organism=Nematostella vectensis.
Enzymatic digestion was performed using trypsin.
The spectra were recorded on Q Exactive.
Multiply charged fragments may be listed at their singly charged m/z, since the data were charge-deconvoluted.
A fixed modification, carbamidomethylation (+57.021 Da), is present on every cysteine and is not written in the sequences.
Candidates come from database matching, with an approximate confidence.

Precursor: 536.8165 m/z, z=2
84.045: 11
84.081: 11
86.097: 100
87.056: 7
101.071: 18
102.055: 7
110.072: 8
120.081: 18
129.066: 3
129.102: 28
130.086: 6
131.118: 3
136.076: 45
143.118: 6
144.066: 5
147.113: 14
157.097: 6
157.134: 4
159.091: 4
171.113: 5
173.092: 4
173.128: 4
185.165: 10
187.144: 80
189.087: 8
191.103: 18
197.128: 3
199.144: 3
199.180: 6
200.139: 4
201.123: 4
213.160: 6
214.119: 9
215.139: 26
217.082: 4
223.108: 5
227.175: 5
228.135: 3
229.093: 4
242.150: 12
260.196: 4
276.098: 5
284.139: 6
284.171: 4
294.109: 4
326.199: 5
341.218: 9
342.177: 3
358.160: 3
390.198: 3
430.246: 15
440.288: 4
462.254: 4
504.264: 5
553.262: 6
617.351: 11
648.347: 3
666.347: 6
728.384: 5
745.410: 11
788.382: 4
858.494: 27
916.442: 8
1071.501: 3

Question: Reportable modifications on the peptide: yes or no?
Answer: Nope.

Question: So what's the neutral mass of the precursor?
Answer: 1071.618 Da, found by subtracting 1.00728 from the m/z and multiplying the difference by 2.

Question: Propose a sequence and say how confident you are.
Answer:
1. TILQLDELK: 0.99

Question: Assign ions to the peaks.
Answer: 86.10 (Imm-L/I) | 187.14 (a_2) | 129.10 (y_1-H2O) | 858.49 (y_7) | 215.14 (b_2) | 101.07 (Imm-Q) | 147.11 (y_1) | 242.15 (internal LQ) | 84.05 (Imm-E-H2O) | 617.35 (y_5) | 745.41 (y_6) | 84.08 (Imm-K-NH3) | 102.06 (Imm-E) | 199.18 (internal IL-CO) | 130.09 (y_1-NH3) | 728.38 (y_6-NH3) | 504.26 (y_4) | 227.18 (internal IL) | 260.20 (y_2) | 197.13 (b_2-H2O) | 358.16 (internal LDE)